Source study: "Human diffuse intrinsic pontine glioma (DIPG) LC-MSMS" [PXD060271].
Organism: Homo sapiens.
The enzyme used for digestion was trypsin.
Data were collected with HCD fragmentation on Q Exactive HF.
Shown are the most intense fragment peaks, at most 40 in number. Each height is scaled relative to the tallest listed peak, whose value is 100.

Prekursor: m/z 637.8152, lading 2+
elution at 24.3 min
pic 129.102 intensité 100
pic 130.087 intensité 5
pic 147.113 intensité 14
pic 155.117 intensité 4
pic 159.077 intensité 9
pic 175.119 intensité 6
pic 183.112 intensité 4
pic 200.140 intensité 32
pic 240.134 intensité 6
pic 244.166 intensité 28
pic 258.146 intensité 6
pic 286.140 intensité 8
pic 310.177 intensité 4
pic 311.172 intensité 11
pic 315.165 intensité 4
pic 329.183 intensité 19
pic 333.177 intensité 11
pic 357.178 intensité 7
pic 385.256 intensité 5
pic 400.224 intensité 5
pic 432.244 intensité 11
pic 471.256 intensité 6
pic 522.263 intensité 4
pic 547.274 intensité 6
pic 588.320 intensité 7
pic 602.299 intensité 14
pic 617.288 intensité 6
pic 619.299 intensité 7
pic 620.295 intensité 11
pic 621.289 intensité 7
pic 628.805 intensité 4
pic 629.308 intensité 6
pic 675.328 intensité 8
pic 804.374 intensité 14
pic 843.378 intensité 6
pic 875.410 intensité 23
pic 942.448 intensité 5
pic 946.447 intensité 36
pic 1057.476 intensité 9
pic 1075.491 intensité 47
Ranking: {"AKEAAEQDVE[+57.0215]K": "good, 90%"}
PTMs: carbamidomethylation on E10
Chemical formula: C52H87N15O22
Theoretical neutral mass: 1273.6150 Da
Error: +0.7 ppm
Backbone bonds with an ion: 10 of 10
Protein match: Large ribosomal subunit protein eL13 (RPL13, P26373)
Residues: 199-209
Organism: Homo sapiens
Peak annotations:
147.11,y_1
333.18,y_2
432.24,y_3
547.27,y_4
675.33,y_5
804.37,y_6
875.41,y_7
946.45,y_8
1075.49,y_9
602.30,y_10^2+
200.14,b_2
329.18,b_3
400.22,b_4
471.26,b_5
843.38,b_8
942.45,b_9
129.10,y_1-18
130.09,y_1-17
315.17,y_2-18
1057.48,y_9-18
183.11,b_2-17
311.17,b_3-18
628.81,precursor-18^2+
629.31,precursor-17^2+
240.13,int. KE-18
258.15,int. KE
286.14,int. VE[+57.0215]